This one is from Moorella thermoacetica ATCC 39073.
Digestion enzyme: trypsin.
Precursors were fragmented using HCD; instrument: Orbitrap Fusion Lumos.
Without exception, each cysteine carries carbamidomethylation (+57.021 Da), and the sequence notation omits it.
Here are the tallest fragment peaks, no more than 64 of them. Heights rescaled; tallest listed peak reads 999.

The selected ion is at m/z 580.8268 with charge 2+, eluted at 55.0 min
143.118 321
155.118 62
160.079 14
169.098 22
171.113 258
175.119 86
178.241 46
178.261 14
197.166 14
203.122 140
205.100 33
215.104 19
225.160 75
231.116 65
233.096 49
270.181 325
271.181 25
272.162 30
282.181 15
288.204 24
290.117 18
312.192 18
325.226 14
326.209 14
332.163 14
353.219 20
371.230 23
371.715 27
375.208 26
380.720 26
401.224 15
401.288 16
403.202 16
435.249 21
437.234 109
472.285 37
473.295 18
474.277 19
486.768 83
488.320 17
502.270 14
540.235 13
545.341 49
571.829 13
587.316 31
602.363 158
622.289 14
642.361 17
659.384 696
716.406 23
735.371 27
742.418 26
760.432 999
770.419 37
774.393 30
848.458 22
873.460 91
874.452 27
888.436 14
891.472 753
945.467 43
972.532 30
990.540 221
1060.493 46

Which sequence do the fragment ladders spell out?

At charge 2+, a precursor m/z of 580.8268 gives a neutral mass of 1159.639 Da.

Start at 19.018 (water plus a proton) and follow the y series from the C-terminus:
y1 175.119: +156.101 = R
y2 288.204: +113.085 = L/I
y3 401.288: +113.084 = L/I
y4 488.320: +87.032 = S
y5 545.341: +57.021 = G
y6 602.363: +57.022 = G
y7 659.384: +57.021 = G
y8 760.432: +101.048 = T
y9 891.472: +131.040 = M
y10 990.540: +99.068 = V
Last y -> MH+ (whole peptide): 170.11 = possibly A + V, or G + L/I

b-ion series, N-terminus onward, starting at 1.007 (a proton):
b2 171.113: +170.106 = possibly A + V, or G + L/I
b3 270.181: +99.068 = V
b4 401.224: +131.043 = M
b5 502.270: +101.046 = T

So far the sequence reads <170.106>VMTGGGSLLR, with masses in place of the unread parts. Leu and Ile weigh the same, so both are written L.

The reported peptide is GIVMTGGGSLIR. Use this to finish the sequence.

170.106 = GI (calculated 170.106)
The whole peptide comes to 1159.638 Da, against 1159.639 measured.

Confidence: 99%
Annotation: 143.118: a2, 171.113: b2, 175.119: y1, 203.122: int(VM-CO), 205.100: int(MT-CO), 231.116: int(VM), 233.096: int(MT), 270.181: b3, 288.204: y2, 290.117: int(MTG), 332.163: int(VMT), 371.230: int(GSLI), 371.715: y8-H2O^2, 380.720: y8^2, 401.224: b4, 401.288: y3, 437.234: y9-H2O^2, 474.277: a5, 486.768: y10-H2O^2, 488.320: y4, 502.270: b5, 545.341: y5, 602.363: y6, 642.361: y7-NH3, 659.384: y7, 742.418: y8-H2O, 760.432: y8, 874.452: y9-NH3, 891.472: y9, 972.532: y10-H2O, 990.540: y10